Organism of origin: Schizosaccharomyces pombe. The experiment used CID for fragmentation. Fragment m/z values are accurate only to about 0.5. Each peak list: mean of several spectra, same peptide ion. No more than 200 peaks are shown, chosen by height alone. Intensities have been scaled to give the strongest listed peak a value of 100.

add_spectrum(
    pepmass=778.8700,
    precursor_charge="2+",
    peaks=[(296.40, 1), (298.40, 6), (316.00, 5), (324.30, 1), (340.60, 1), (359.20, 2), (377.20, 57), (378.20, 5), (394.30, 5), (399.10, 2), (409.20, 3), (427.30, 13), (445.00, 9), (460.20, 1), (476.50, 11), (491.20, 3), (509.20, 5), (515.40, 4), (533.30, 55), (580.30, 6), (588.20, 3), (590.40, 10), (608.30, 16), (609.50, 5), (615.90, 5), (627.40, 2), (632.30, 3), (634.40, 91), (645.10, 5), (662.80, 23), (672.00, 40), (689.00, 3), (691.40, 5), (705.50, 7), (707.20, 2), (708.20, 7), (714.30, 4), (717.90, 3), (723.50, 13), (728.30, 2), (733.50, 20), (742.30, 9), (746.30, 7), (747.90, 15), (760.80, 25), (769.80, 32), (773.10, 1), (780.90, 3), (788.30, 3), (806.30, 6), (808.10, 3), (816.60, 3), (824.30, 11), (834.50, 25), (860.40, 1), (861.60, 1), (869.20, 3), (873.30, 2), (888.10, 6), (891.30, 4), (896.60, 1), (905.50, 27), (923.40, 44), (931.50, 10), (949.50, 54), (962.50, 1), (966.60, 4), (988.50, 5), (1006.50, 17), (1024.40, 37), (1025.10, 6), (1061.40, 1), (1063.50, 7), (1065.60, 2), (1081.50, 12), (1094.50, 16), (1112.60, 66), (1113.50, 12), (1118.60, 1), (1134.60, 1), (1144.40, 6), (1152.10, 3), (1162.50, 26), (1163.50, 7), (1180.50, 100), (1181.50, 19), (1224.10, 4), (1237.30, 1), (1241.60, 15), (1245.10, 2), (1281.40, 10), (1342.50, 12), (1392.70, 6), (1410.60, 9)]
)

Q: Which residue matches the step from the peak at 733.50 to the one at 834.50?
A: Difference 101.00, in line with threonine (T) (residue mass 101.05).

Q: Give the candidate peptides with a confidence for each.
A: DVTEYDTVTGVTEK
Match confidence: confident
Runners-up: nothing close

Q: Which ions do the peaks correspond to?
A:
ion	m/z
b11+	1180.50
y6+	634.40
y10+	1112.60
y3+	377.20
y5+	533.30
y9+	949.50
b8+	923.40
y12++	672.00
b9+	1024.40
prec-H2O++	769.80
b8-H2O+	905.50
b11-H2O+	1162.50
y8+	834.50
y12-H2O++	662.80
y7+	733.50
b11+ 13C	1181.50
b9-H2O+	1006.50
y10-H2O+	1094.50
b5+	608.30
y11+	1241.60
b4-H2O+	427.30
b6+	723.50
b10+	1081.50
y10+ 13C	1113.50
b7+	824.30
y9-H2O+	931.50
b5-H2O+	590.40
b13+	1410.60
b10-H2O+	1063.50
b11-H2O+ 13C	1163.50
b13-H2O+	1392.70
b7-H2O+	806.30
a5+	580.30
y3+ 13C	378.20
y5-H2O+	515.40
y3-H2O+	359.20

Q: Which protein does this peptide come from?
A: LSM complex subunit lsm5 (lsm5, O42978), residues 46 to 59.